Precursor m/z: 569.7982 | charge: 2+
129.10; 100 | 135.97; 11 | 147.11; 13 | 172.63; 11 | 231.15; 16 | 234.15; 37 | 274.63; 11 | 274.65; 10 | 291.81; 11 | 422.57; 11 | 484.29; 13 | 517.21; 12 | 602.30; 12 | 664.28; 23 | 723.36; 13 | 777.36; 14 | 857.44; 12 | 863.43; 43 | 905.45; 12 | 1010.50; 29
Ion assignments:
147.11	y1 +K
234.15	y2 +S
484.29	y4 +HI
863.43	y7 +YSE
1010.50	y8 +F
905.45	b7
129.10	y1-H2O
517.21	internal YSEH
Rank 1: KFYSEHISK (0.99)
Modifications: none; Chemical formula: C53H79N13O15; Bonds covered: 5 of 8; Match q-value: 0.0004; From protein: Unconventional myosin-Va isoform X1 (LOC113499869, A0A7E5W6V9); Protein positions: 1318-1326

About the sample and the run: The sample comes from Trichoplusia ni. Recorded for this sample: strain: High Five cells; material: purified recombinant human UBR4/KCMF1/CALM1 complex with copurified insect proteins; extract: HisTrap affinity and size-exclusion purification. For digestion, trypsin was used. Fragmentation was carried out by HCD, with Orbitrap Exploris 480 as the instrument.